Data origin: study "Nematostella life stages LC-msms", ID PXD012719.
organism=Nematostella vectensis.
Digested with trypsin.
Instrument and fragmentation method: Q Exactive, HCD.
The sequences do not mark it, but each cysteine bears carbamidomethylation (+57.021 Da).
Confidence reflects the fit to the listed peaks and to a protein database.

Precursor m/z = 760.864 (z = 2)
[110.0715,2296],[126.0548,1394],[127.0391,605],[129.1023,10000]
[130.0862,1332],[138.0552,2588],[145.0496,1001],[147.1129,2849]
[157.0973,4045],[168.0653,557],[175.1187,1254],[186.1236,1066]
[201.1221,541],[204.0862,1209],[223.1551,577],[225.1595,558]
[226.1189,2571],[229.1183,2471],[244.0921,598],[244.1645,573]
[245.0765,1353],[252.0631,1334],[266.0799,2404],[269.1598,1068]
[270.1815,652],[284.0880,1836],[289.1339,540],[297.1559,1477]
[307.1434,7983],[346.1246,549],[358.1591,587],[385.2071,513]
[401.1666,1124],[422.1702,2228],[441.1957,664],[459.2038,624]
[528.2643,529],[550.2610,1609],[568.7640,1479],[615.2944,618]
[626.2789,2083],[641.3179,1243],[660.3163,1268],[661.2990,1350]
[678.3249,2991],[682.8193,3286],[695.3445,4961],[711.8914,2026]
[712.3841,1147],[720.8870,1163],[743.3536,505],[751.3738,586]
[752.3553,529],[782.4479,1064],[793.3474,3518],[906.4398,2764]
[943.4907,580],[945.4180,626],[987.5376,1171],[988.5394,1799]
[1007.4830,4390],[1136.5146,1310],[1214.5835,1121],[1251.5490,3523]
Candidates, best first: {"GVIDETLDQKDCK": "99%"}
Calculated mass: 1519.7188 Da; Protein match: succinate dehydrogenase (NEMVEDRAFT_v1g113343, A7SCJ3); Taxon: Nematostella vectensis; Measured neutral mass: 1519.713 Da
Interpreted peaks:
[110.0715,2296] "?",[126.0548,1394] "?",[127.0391,605] "?",[129.1023,10000] "a2"
[130.0862,1332] "y1-NH3",[138.0552,2588] "?",[145.0496,1001] "?",[147.1129,2849] "y1"
[157.0973,4045] "b2",[168.0653,557] "?",[175.1187,1254] "?",[186.1236,1066] "?"
[201.1221,541] "ID-CO internal",[204.0862,1209] "?",[223.1551,577] "?",[225.1595,558] "?"
[226.1189,2571] "?",[229.1183,2471] "ID internal",[244.0921,598] "DQ internal",[244.1645,573] "?"
[245.0765,1353] "DE internal",[252.0631,1334] "?",[266.0799,2404] "?",[269.1598,1068] "?"
[270.1815,652] "b3",[284.0880,1836] "?",[289.1339,540] "y2-H2O",[297.1559,1477] "?"
[307.1434,7983] "y2",[346.1246,549] "DET internal",[358.1591,587] "IDE internal",[385.2071,513] "b4"
[401.1666,1124] "?",[422.1702,2228] "y3",[441.1957,664] "?",[459.2038,624] "?"
[528.2643,529] "?",[550.2610,1609] "y4",[568.7640,1479] "y9²⁺",[615.2944,618] "b6"
[626.2789,2083] "y10²⁺",[641.3179,1243] "?",[660.3163,1268] "y5-H2O",[661.2990,1350] "y5-NH3"
[678.3249,2991] "y5",[682.8193,3286] "y11²⁺",[695.3445,4961] "?",[711.8914,2026] "?"
[712.3841,1147] "?",[720.8870,1163] "?",[743.3536,505] "?",[751.3738,586] "?"
[752.3553,529] "precursor-NH3²⁺",[782.4479,1064] "?",[793.3474,3518] "y6",[906.4398,2764] "y7"
[943.4907,580] "?",[945.4180,626] "?",[987.5376,1171] "?",[988.5394,1799] "?"
[1007.4830,4390] "y8",[1136.5146,1310] "y9",[1214.5835,1121] "b11",[1251.5490,3523] "y10"